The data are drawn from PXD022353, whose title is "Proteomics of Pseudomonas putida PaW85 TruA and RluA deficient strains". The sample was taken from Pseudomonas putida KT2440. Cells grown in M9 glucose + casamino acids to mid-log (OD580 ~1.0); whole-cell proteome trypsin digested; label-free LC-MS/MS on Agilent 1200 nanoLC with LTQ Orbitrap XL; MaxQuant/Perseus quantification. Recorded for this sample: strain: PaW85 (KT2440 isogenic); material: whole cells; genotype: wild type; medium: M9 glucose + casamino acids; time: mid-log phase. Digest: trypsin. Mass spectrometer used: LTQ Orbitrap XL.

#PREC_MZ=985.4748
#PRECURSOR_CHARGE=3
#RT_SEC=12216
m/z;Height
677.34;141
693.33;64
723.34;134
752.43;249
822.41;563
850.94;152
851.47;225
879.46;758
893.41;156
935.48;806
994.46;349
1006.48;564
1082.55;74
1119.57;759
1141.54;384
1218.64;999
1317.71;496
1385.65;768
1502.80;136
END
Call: HLNSGDVVIFSAGTGNPFFTTDSAAC(+57.02)LR
Probability correct: 90%
Modified residues: carbamidomethylation on C26
Formula: C129H196N36O42S
Bond coverage: 9 of 27
Measured neutral mass: 2953.403 Da
Order not shown by the fragments: H1-V7, S11-N16, P17-F18, T21-D22, S23-R28
Fragment ions:
* 677.34 = y6
* 693.33 = y12(2+)
* 723.34 = b7
* 822.41 = b8
* 893.41 = y8
* 935.48 = b9
* 994.46 = y9
* 1082.55 = b10
* 1141.54 = y10
* 1385.65 = y12